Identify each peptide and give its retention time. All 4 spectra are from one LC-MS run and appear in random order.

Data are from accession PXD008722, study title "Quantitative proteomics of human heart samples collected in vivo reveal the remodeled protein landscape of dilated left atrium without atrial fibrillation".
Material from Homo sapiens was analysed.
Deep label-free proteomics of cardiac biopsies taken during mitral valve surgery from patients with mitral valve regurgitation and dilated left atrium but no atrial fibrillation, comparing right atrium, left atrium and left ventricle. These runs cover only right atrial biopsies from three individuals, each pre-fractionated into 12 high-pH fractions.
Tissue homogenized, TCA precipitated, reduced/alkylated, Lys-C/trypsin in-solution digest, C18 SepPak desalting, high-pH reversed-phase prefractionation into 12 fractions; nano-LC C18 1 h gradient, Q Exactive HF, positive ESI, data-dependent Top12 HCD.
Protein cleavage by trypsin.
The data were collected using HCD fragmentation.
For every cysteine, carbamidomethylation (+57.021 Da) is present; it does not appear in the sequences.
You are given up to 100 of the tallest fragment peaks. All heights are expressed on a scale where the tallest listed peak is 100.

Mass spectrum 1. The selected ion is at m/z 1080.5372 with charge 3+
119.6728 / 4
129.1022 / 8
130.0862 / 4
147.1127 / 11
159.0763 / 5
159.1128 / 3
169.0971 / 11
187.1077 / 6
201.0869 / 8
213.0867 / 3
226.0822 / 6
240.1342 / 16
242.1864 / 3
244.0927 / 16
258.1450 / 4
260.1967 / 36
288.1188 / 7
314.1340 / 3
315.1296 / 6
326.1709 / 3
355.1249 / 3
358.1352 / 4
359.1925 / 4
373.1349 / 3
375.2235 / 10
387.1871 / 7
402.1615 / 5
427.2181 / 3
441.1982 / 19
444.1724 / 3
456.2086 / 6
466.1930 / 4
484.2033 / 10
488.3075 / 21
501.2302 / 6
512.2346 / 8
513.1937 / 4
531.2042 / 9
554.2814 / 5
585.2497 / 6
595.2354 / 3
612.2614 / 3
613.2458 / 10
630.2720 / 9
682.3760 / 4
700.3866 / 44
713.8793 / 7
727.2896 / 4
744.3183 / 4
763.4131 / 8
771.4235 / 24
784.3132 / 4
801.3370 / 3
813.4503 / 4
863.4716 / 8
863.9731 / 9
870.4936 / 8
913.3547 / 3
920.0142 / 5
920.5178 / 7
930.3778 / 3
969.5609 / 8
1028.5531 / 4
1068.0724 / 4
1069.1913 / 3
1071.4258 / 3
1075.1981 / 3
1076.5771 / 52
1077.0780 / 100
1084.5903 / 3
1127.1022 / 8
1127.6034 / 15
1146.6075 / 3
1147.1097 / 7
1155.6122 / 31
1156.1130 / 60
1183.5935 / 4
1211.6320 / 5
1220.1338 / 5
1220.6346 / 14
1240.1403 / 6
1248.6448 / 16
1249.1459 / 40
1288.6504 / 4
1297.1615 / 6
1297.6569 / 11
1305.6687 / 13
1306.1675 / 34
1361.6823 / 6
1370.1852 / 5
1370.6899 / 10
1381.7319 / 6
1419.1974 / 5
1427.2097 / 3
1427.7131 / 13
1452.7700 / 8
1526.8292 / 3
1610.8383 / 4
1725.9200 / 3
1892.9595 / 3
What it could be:
#1 VSAENENGEGTPSEITVVARDDVVAPDLDLK, very high
Fragment assignments: y1-H2O 129.10, y1-NH3 130.09, y1 147.11, int(SA) 159.08, a2 159.11, b2-H2O 169.10, b2 187.11, int(AE) 201.09, int(PD) 213.09, int(EN-H2O) 226.08, b3-H2O 240.13, y2-H2O 242.19, int(EN) 244.09, b3 258.15, y2 260.20, int(SAE) 288.12, int(PSE) 314.13, int(AEN) 315.13, int(PDL) 326.17, int(ENE-H2O) 355.12, int(NEN) 358.14, a4 359.19, int(ENE) 373.13, y3 375.22, b4 387.19, int(SAEN) 402.16, int(PSEI) 427.22, int(PDLD) 441.20, int(AENE) 444.17, b5-NH3 484.20, y4 488.31, b5 501.23, int(PDLDL) 554.28, b6-H2O 612.26, b6-NH3 613.25, b6 630.27, y6-H2O 682.38, y6 700.39, y13^2 713.88, b7-NH3 727.29, b7 744.32, y14^2 763.41, y7 771.42, b8-NH3 784.31, b8 801.34, y16^2 863.47, y16^2 isotope 863.97, y8 870.49, b9-NH3 913.35, y17^2 920.01, y17^2 isotope 920.52, b9 930.38, y9 969.56, y20-NH3^2 1068.07, b11-NH3 1071.43, y20^2 1076.58, y20^2 isotope 1077.08, y10 1084.59, y21^2 1127.10, y21^2 isotope 1127.60, y22-H2O^2 1146.61, y22-H2O^2 isotope 1147.11, y22^2 1155.61, y22^2 isotope 1156.11, y23^2 1220.13, y23^2 isotope 1220.63, y24-NH3^2 1240.14, y24^2 1248.64, y24^2 isotope 1249.15, y25-NH3^2 1297.16, y25-NH3^2 isotope 1297.66, y25^2 1305.67, y25^2 isotope 1306.17, y26-NH3^2 1361.68, y26^2 1370.19, y26^2 isotope 1370.69, y27^2 1427.21
RT: 52.6 min

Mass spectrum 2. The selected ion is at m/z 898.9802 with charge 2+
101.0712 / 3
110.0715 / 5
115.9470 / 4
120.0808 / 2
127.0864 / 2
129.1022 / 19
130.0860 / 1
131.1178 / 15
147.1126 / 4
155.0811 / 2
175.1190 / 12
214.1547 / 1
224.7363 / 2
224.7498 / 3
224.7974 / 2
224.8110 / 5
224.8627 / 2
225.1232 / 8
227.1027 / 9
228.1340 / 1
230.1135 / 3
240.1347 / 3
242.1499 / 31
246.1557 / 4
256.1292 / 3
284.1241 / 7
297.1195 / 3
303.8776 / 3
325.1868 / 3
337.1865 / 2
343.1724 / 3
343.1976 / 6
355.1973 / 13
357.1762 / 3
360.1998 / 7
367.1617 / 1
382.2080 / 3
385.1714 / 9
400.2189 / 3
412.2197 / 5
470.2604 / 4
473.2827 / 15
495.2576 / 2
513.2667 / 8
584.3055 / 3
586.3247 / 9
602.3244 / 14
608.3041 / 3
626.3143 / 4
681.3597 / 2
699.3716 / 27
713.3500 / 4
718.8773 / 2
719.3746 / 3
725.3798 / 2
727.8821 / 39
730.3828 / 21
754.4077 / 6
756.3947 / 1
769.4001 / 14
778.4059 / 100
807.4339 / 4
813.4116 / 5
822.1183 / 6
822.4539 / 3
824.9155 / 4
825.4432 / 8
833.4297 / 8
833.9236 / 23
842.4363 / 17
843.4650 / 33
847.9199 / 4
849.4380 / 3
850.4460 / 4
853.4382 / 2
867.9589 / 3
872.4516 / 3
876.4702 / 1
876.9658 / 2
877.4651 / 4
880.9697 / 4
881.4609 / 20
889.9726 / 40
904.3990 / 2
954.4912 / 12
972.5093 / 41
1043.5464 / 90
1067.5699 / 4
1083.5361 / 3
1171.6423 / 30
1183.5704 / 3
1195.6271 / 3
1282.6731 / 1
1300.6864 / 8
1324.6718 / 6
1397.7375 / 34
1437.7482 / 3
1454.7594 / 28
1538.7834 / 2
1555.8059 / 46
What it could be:
#1 LQTGPEKAELQELNAR, very high
Fragment assignments: Q immonium 101.07, int(GP-CO) 127.09, int(GP) 155.08, y1 175.12, a2 214.15, b2-NH3 225.12, int(PE) 227.10, int(LN) 228.13, int(QT) 230.11, b2 242.15, y2 246.16, int(TGP) 256.13, int(GPE) 284.12, b3-H2O 325.19, int(PEK-H2O) 337.19, y3-NH3 343.17, b3 343.20, int(PEK) 355.20, int(ELN) 357.18, y3 360.20, b4-H2O 382.21, int(TGPE) 385.17, b4 400.22, int(GPEK) 412.22, y4 473.28, y9-H2O^2 513.27, y10^2 586.32, y5 602.32, b6-H2O 608.30, b6 626.31, y12^2 699.37, y6-NH3 713.35, y13-H2O^2 718.88, b13^2 719.37, y13^2 727.88, y6 730.38, b7 754.41, y14-H2O^2 769.40, y14^2 778.41, b8-H2O 807.43, b8 825.44, y15-H2O^2 833.43, y15-NH3^2 833.92, y15^2 842.44, y7 843.47, p-H2O^2 889.97, b9 954.49, y8 972.51, y9 1043.55, b10 1067.57, y10 1171.64, b11 1195.63, y11-H2O 1282.67, y11 1300.69, b12 1324.67, y12 1397.74, b13 1437.75, y13 1454.76, y14-NH3 1538.78, y14 1555.81
RT: 30.9 min

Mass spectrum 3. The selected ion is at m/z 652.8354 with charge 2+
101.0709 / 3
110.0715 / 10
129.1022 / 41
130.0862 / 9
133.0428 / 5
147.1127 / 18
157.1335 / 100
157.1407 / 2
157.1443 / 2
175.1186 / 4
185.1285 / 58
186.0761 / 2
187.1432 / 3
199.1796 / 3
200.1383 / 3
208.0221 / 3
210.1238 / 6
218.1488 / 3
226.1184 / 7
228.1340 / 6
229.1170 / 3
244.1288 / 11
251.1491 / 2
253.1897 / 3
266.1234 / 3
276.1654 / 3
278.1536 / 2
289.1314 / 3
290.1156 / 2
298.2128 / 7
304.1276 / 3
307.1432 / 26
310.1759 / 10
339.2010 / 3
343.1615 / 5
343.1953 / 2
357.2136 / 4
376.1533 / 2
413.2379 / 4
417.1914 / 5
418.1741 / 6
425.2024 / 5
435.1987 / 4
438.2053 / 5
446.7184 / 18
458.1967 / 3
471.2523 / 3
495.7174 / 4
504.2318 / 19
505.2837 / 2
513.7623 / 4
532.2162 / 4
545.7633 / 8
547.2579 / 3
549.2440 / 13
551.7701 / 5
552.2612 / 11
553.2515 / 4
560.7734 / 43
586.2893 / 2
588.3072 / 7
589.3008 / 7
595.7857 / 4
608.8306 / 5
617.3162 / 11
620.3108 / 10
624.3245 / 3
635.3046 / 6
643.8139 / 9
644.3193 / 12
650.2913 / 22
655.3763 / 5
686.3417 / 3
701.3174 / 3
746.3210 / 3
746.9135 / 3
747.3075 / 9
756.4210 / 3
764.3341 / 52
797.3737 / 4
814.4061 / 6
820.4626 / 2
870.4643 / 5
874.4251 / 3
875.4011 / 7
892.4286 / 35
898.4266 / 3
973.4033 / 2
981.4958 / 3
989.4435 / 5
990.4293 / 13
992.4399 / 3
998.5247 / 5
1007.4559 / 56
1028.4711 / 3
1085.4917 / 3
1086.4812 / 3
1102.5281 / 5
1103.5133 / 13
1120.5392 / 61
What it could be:
#1 AILDKNTNQCK, very high
Fragment assignments: Q immonium 101.07, y1-H2O 129.10, y1-NH3 130.09, C(cam) immonium 133.04, y1 147.11, a2 157.13, b2 185.13, int(LD) 229.12, int(DK) 244.13, y2-H2O 289.13, y2-NH3 290.12, b3 298.21, y2 307.14, int(LDK) 357.21, b4 413.24, y3-H2O 417.19, y3-NH3 418.17, y3 435.20, y7-NH3^2 438.21, y7^2 446.72, int(NTNQ) 458.20, int(LDKN) 471.25, y8-NH3^2 495.72, y8^2 504.23, y4-NH3 532.22, y4 549.24, y9-H2O^2 551.77, y9-NH3^2 552.26, y9^2 560.77, y10^2 617.32, p-NH3^2 644.32, y5 650.29, b6 655.38, y6-H2O 746.32, y6-NH3 747.31, b7 756.42, y6 764.33, b8 870.46, y7-H2O 874.43, y7-NH3 875.40, y7 892.43, b9-NH3 981.50, y8-H2O 989.44, y8-NH3 990.43, b9 998.52, y8 1007.46, y9-H2O 1102.53, y9-NH3 1103.51, y9 1120.54
RT: 9.8 min

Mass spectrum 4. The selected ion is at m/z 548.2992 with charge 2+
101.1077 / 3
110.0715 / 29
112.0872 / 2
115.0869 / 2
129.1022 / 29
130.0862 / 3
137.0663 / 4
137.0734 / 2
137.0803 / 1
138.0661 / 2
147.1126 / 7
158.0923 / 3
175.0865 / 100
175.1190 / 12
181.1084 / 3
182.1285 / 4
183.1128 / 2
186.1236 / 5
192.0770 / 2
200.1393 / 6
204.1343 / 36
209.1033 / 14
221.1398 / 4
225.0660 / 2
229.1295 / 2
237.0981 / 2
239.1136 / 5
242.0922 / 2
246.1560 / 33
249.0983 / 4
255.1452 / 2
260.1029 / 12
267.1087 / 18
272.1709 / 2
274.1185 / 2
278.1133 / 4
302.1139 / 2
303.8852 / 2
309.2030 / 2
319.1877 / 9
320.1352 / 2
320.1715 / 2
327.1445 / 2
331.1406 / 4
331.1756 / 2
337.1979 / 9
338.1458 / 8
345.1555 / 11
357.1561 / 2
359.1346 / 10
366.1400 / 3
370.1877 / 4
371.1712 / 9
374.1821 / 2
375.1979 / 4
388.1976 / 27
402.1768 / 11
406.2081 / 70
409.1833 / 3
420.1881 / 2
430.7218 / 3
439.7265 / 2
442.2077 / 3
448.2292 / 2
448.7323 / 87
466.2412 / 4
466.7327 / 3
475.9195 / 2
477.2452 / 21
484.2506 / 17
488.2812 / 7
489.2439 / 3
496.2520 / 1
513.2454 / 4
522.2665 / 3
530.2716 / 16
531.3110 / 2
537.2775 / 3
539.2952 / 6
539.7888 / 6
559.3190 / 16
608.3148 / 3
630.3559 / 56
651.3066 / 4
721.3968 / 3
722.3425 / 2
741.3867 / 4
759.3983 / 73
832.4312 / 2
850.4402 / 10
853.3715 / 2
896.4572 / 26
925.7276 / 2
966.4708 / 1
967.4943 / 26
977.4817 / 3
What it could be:
#1 KAHEAALEAR, very high
Fragment assignments: a1 101.11, H immonium 110.07, R-NH3 immonium 112.09, y1-NH3 158.09, y1 175.12, int(AH-CO) 181.11, b2-H2O 182.13, b2-NH3 183.11, b2 200.14, int(AH) 209.10, y2-NH3 229.13, int(HE-CO) 239.11, y2 246.16, int(HE-H2O) 249.10, int(HE) 267.11, a3 309.20, b3-H2O 319.19, int(AHE-H2O) 320.14, b3-NH3 320.17, b3 337.20, int(AHE) 338.15, y3 375.20, int(AHEA) 409.18, y8-H2O^2 439.73, b4-H2O 448.23, y8^2 448.73, b4 466.24, y9^2 484.25, y4 488.28, b5 537.28, p-H2O^2 539.30, p-NH3^2 539.79, y5 559.32, b6 608.31, y6 630.36, b7 721.40, y7-H2O 741.39, y7 759.40, b8-H2O 832.43, b8 850.44, y8 896.46, y9 967.49
RT: 6.1 min